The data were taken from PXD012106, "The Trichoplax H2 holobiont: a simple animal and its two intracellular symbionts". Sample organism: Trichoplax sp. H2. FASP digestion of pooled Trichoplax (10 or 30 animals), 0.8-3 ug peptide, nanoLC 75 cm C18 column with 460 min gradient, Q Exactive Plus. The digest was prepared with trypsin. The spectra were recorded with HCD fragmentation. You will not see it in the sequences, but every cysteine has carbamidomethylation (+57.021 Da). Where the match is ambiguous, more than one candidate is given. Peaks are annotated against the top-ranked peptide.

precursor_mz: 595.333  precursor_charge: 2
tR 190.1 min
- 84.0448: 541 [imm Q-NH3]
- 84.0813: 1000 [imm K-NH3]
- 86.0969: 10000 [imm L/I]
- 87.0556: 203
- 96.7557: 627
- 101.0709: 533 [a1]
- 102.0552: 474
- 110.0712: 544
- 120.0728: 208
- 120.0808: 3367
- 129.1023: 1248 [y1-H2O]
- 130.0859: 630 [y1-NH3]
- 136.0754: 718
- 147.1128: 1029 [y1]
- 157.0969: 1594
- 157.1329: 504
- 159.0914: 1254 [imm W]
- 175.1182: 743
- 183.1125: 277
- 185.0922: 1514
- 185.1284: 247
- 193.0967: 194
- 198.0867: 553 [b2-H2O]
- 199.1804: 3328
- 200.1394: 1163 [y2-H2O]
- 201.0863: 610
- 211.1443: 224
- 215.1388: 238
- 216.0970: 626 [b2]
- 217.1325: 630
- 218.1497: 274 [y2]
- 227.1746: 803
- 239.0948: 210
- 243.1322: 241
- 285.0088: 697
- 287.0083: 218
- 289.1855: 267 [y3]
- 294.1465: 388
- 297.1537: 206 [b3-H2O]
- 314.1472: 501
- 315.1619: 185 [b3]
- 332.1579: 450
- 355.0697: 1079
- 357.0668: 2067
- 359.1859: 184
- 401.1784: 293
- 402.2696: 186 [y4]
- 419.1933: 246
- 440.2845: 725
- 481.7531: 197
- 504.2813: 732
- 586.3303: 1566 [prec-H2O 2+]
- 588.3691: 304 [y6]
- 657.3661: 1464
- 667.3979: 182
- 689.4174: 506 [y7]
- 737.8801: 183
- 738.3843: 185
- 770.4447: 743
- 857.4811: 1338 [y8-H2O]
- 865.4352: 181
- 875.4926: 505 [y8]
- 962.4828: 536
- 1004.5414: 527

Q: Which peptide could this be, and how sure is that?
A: QSVWTSVIAAK, 0.99
Apparently also in the isolation window: SPFSLAPNSLR (2+, m/z 594.82): y1 = 175.1182, b2 = 185.0922, b3 = 332.1579, b4 = 419.1933, y6 = 657.3661, y7 = 770.4447, y9 = 1004.5414